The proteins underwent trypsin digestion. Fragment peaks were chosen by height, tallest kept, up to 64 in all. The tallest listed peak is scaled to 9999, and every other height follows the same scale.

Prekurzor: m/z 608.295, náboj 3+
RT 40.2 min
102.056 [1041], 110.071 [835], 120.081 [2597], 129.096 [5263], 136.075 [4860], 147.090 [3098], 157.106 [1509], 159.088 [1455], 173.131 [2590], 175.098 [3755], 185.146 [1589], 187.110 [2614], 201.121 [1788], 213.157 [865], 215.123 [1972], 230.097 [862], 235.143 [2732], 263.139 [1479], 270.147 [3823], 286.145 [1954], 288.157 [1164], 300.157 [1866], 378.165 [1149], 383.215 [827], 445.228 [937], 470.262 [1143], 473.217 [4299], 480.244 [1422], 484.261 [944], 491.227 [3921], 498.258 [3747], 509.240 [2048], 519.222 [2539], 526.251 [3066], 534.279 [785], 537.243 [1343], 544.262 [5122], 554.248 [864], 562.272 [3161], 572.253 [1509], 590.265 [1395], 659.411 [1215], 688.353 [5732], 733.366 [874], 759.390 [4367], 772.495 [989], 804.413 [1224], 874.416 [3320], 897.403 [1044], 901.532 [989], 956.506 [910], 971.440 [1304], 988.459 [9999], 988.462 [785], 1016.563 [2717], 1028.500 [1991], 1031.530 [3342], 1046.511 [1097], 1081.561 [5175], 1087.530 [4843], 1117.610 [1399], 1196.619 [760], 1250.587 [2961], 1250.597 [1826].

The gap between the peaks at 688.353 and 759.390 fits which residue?
The gap comes to 71.037. The residue that fits is alanine (A), residue mass 71.037.

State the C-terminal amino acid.
Residue: arginine (R).

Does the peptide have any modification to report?
None to report.

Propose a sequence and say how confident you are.
* SSLADVYVNDAFGTAHR (confident)

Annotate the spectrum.
383.215 (y3); 484.261 (y4); 688.353 (y6); 759.390 (y7); 874.416 (y8); 988.459 (y9); 1087.530 (y10); 544.262 (y10++); 1250.587 (y11); 288.157 (b3); 157.106 (y1-H2O); 971.440 (y9-NH3); 270.147 (b3-H2O); 300.157 (internal LAD); 378.165 (internal DVY); 110.071 (imm(H)); 120.081 (imm(F)); 136.075 (imm(Y))

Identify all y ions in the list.
y3, y4, y6, y7, y8, y9, y10 and y11.

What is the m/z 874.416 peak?
m/z: 874.416 | Ion: y8 | Description: the last 8 residues (DAFGTAHR), charge 1+